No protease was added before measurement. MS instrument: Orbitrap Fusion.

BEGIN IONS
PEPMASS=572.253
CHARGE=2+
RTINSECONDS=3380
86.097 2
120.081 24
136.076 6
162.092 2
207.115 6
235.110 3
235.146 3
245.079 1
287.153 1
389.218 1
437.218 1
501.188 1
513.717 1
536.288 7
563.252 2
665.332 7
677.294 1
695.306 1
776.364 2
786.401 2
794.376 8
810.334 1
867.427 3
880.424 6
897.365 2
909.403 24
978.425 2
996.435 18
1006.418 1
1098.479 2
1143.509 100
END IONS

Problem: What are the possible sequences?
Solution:
1. FSDEEFRDV, 0.99

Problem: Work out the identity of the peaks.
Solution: 389.218 [y3], 536.288 [y4], 665.332 [y5], 794.376 [y6], 909.403 [y7], 996.435 [y8], 235.110 [b2], 513.717 [b8++], 776.364 [y6-H2O], 978.425 [y8-H2O], 207.115 [a2], 563.252 [precursor-H2O++], 1143.509 [precursor], 245.079 [internal-DE], 120.081 [imm(F)]

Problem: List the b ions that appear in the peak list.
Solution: b2 and b8.

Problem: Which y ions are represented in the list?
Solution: y3, y4, y5, y6, y7 and y8.

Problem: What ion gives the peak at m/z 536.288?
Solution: At m/z 536.288: y4, corresponding to the last 4 residues (FRDV), charge 1+.